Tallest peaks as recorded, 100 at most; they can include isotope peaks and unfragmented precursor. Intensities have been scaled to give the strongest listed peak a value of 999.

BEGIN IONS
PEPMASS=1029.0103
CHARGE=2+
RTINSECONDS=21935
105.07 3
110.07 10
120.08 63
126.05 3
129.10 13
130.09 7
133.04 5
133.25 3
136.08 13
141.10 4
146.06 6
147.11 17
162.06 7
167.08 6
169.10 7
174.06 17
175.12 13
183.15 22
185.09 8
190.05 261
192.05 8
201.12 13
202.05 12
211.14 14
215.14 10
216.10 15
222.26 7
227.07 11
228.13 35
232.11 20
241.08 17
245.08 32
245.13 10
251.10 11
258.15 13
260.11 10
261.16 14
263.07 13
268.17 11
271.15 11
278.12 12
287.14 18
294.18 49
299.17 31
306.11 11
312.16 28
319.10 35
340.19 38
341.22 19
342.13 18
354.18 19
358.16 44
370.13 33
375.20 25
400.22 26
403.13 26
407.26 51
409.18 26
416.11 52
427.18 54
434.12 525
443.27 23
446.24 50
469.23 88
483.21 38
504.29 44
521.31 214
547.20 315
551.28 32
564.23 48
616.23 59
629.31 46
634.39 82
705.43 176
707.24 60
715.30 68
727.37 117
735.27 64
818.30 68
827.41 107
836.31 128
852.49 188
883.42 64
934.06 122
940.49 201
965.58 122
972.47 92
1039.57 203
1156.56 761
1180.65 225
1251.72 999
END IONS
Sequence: [+42.0106]-M[+15.9949]EDLC[+57.0215]VANTLFALNLFK
Confidence in the match: confident
Modified residues: acetylation on the N-terminus, oxidation on M1 and carbamidomethylation on C5; Formula: C92H145N21O28S2; Calculated monoisotopic mass: 2056.0009 Da; Precursor mass error: +2.5 ppm; Explained intensity: 58%; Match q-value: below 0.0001; Organism: Homo sapiens; Stretches of unproven order: N8-T9
Fragment ions:
  120.08 immonium F
  129.10 y1-H2O
  130.09 y1-NH3
  133.04 immonium C(cam)
  147.11 y1
  162.06 a1
  190.05 b1
  215.14 int TL
  216.10 int NT
  227.07 int ED-H2O
  228.13 int LN
  232.11 int C[+57.0215]V-CO
  245.08 int ED
  260.11 int C[+57.0215]V
  261.16 int LF
  287.14 int ANT
  294.18 y2
  299.17 int ALN
  319.10 b2
  358.16 int EDL
  370.13 b3-CH4SO
  375.20 int NLF
  407.26 y3
  416.11 b3-H2O
  434.12 b3
  446.24 int FALN
  483.21 b4-CH4SO
  504.29 y4-NH3
  521.31 y4
  547.20 b4
  634.39 y5
  705.43 y6
  707.24 b5
  852.49 y7
  965.58 y8
  1180.65 y10
  1251.72 y11

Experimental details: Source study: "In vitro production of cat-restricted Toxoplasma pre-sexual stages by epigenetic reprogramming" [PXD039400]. The study covers Homo sapiens and Toxoplasma gondii RH. Protein cleavage by trypsin. Spectra from Q Exactive HF.